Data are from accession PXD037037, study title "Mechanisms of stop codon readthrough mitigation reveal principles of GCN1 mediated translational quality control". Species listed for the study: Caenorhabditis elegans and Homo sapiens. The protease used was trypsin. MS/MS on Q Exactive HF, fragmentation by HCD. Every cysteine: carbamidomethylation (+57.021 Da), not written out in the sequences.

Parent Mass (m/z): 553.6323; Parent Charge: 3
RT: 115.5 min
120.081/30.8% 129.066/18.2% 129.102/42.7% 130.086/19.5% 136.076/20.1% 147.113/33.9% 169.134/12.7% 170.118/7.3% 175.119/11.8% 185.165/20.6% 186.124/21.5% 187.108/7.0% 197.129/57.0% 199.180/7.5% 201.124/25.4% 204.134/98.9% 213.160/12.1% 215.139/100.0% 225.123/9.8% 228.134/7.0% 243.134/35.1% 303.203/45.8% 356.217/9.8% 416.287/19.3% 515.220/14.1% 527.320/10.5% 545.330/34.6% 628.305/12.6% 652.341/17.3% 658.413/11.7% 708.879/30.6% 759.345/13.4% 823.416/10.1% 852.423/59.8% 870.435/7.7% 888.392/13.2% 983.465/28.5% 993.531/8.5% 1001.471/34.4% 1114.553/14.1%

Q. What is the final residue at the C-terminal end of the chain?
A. Lysine [K].

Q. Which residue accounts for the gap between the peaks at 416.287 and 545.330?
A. Gap 129.043: glutamate (E), residue mass 129.043.

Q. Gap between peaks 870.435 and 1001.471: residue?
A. The interval measures 131.036 and matches methionine (M), residue mass 131.040.

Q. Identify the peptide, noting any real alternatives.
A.
- EILNREDMIELVGK: very high, 99%

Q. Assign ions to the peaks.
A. 129.10 y1-H2O; 130.09 y1-NH3; 147.11 y1; 185.17 internal LV-CO; 186.12 y2-H2O; 187.11 y2-NH3; 204.13 y2; 213.16 internal LV; 215.14 a2; 225.12 b2-H2O; 228.13 internal LN; 243.13 b2; 303.20 y3; 356.22 b3; 416.29 y4; 515.22 internal NRED; 527.32 y5-H2O; 545.33 y5; 652.34 y11++; 658.41 y6; 708.88 y12++; 852.42 b7-H2O; 870.44 b7; 983.47 b8-H2O; 1001.47 b8; 1114.55 b9

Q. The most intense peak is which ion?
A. m/z 215.139 is labelled a2, which refers to the first 2 residues (EI), charge 1+, minus CO.

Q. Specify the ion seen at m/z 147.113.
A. At m/z 147.113 the ion is y1, which denotes the last residue (K), charge 1+.

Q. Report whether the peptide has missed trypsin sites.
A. The enzyme failed to cut after R5, giving a count of 1.